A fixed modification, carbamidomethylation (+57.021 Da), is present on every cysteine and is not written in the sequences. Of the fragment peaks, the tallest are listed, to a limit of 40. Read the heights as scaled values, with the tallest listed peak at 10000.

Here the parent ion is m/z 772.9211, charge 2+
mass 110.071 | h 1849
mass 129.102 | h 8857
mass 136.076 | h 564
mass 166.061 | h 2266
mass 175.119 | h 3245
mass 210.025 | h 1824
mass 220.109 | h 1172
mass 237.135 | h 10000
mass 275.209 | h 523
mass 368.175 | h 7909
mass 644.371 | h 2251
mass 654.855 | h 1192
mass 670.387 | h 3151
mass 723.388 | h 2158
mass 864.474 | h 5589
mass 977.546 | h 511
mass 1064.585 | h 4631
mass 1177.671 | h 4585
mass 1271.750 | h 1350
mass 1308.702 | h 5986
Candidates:
1) VHMLSIGHPLLGDR, probability 0.99
Modified residues: none
Mass error: -1.1 ppm
Bonds covered: 8 of 13
Protein's organism: Pseudomonas putida
Measured neutral mass: 1543.828 Da
Matched peaks:
immonium H 110.071
y1 175.119
b2 237.135
b3 368.175
y12++ 654.855
y6 670.387
y13++ 723.388
y8 864.474
y9 977.546
y10 1064.585
y11 1177.671
y12 1308.702

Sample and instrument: Sample organism: Pseudomonas putida KT2440. The sample: strain: PaW85 (KT2440 isogenic); material: whole cells; genotype: wild type; medium: M9 glucose + casamino acids; time: mid-log phase. The protein sample was treated with trypsin for digestion. Instrument for these spectra: LTQ Orbitrap XL.